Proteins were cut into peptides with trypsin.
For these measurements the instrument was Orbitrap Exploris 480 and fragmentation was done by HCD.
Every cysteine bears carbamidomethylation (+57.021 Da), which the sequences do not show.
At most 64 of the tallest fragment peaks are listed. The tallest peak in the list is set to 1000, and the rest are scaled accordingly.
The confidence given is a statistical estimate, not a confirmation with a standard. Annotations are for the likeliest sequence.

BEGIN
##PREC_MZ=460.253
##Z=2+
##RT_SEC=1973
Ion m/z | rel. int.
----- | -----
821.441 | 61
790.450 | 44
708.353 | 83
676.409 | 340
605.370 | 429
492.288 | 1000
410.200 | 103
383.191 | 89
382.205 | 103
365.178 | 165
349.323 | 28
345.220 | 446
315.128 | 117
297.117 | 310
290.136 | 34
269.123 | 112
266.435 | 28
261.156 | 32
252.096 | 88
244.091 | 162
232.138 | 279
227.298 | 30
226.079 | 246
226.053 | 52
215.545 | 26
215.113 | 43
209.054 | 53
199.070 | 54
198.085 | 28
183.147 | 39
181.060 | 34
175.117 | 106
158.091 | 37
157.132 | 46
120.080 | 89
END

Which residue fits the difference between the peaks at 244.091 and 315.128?
The residue matching the gap of 71.037 is alanine (A), residue mass 71.037.

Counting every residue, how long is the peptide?
Number of residues: 8.

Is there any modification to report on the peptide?
None to report.

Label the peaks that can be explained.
[(175.117, "y1"), (232.138, "y2"), (345.220, "y3"), (492.288, "y4"), (605.370, "y5"), (676.409, "y6"), (790.450, "y7"), (244.091, "b2"), (315.128, "b3"), (158.091, "y1-NH3"), (215.113, "y2-NH3"), (226.079, "b2-H2O"), (297.117, "b3-H2O"), (410.200, "b4-H2O"), (261.156, "int(LF)"), (120.080, "F immonium")]

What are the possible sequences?
ENALFLGR
Assignment confidence: firm, 99%

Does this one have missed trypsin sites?
The peptide contains none.

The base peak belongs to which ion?
You are looking at y4 at m/z 492.288, which corresponds to the last 4 residues (FLGR), charge 1+.